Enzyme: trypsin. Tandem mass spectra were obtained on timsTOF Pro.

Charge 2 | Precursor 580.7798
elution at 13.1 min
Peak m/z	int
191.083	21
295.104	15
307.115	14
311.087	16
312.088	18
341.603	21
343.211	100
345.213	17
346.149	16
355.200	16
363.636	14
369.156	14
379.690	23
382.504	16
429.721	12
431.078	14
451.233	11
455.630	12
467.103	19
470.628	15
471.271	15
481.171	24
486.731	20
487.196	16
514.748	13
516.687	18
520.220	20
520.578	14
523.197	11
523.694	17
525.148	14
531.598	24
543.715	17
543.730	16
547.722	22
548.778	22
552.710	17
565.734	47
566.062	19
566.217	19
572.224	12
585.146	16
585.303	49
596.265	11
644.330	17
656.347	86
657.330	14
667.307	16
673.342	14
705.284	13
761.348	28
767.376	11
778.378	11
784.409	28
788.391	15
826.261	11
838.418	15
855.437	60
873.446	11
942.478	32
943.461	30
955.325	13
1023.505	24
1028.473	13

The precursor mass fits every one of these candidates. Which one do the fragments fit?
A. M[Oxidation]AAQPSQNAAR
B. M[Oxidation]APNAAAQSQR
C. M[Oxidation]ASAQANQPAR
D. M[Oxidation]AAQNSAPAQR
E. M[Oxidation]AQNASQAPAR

Option C: M[Oxidation]ASAQANQPAR. A count of matched b and y ions gives 1 for A, 1 for B, 7 for C, 2 for D and 2 for E.

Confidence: 98%
Annotation:
ion	m/z
y3	343.211
y6	656.347
y8	855.437
y5	585.303
y9	942.478
y7	784.409
parent-CH4SO^2+	548.778
a2	191.083
b5-H2O	487.196
y8-NH3	838.418
y4	471.271
y7-NH3	767.376